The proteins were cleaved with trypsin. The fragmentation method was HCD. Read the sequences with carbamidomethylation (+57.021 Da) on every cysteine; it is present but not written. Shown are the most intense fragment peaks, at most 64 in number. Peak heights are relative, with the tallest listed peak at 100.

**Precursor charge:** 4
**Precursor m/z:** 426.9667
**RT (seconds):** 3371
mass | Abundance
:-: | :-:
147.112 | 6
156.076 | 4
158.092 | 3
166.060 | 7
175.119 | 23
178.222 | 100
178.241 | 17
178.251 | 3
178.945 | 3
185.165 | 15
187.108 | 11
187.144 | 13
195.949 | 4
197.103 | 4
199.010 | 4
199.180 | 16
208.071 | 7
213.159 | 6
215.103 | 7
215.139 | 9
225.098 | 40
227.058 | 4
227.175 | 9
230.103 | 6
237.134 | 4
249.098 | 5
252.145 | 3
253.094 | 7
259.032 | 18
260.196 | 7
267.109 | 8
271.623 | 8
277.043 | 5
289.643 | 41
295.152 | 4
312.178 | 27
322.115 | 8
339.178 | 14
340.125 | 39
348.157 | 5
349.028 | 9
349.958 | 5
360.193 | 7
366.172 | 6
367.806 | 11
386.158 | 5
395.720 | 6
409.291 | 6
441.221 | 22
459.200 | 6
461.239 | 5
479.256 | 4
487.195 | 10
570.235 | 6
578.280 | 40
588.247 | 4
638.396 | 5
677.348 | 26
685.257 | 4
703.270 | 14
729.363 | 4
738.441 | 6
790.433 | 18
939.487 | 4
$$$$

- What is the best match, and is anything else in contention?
  SHDFTDVILVHEHR (very strong, 99%)

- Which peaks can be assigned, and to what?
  {"y4²⁺": 289.643, "b2": 225.098, "y4": 578.280, "b3": 340.125, "y2": 312.178, "y5": 677.348, "y1": 175.119, "y3": 441.221, "y6": 790.433, "int. IL-CO": 199.180, "int. VI-CO": 185.165, "y5²⁺": 339.178, "b6": 703.270, "int. DV-CO": 187.108, "b4": 487.195, "int. IL": 227.175, "b3-H2O": 322.115, "int. HE": 267.109, "int. DV": 215.103, "int. HD": 253.094, "y6²⁺": 395.720, "int. VI": 213.159, "a4": 459.200, "b5-H2O": 570.235, "int. HE-H2O": 249.098, "b6-H2O": 685.257, "y2-NH3": 295.152, "int. VH": 237.134, "b5": 588.247, "a2": 197.103, "y1-NH3": 158.092}

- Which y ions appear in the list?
  y1, y2, y3, y4, y5 and y6.

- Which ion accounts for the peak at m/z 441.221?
  m/z 441.221, ion y3, the last 3 residues (EHR), charge 1+.